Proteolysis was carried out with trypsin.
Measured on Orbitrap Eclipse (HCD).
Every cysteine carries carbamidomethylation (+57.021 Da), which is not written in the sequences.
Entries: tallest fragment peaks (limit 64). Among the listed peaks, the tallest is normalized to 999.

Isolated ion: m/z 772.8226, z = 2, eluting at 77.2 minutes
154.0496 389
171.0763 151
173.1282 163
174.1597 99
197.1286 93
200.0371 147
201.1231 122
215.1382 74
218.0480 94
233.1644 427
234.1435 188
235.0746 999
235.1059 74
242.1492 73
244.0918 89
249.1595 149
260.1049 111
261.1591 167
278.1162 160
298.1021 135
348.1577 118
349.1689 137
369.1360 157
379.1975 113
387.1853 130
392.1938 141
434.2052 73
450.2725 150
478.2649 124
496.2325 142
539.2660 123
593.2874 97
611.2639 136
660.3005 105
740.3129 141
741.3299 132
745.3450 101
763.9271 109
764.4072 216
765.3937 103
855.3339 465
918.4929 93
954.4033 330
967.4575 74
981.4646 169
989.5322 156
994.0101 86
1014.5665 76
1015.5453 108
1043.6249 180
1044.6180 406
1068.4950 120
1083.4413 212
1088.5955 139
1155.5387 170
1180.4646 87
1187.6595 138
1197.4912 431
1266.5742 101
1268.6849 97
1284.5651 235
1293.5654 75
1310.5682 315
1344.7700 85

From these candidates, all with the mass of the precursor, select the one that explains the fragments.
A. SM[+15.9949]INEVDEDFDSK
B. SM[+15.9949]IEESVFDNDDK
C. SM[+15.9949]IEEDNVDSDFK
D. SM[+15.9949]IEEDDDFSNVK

Option A. b and y ions that find a matching peak: 12 for A, 4 for B, 6 for C and 4 for D.

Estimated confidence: 99%
Peak identities:
ion	m/z
y2	234.1435
y3	349.1689
y4	496.2325
y5	611.2639
y6	740.3129
y7	855.3339
y8	954.4033
y9	1083.4413
y10	1197.4912
y11	1310.5682
b2	235.0746
b3	348.1577
y10-17	1180.4646
b2-64	171.0763